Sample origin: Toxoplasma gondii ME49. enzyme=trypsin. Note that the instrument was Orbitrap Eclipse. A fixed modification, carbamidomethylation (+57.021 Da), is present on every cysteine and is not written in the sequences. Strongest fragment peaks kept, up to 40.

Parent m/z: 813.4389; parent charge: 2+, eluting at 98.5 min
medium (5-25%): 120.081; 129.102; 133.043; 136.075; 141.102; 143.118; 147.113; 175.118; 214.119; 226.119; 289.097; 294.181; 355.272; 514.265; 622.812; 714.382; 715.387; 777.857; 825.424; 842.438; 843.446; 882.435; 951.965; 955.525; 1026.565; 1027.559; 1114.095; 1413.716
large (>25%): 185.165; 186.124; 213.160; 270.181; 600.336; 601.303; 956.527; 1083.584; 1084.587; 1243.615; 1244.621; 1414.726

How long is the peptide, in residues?
Number of residues: 15.

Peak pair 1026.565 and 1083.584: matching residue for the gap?
A difference of 57.019 is observed; it matches glycine (G), residue mass 57.021.

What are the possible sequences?
#1 LVGLCGALQISGYFK (firm, 99%)

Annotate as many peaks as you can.
F immonium at 120.081, y1-H2O at 129.102, C(cam) immonium at 133.043, Y immonium at 136.075, y1 at 147.113, a2 at 185.165, b2 at 213.160, b3 at 270.181, int. CGA at 289.097, y2 at 294.181, y4 at 514.265, y5 at 601.303, y6 at 714.382, y7 at 842.438, y8 at 955.525, y9 at 1026.565, y10 at 1083.584, y11 at 1243.615, y13 at 1413.716

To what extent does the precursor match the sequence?
The mass error is -0.9 ppm, as the calculated m/z is 813.4396.

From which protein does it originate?
Rhoptry neck protein 4 (RON4, B6KJ32), residues 718 to 732 (not unique: other genes encoding it, 1).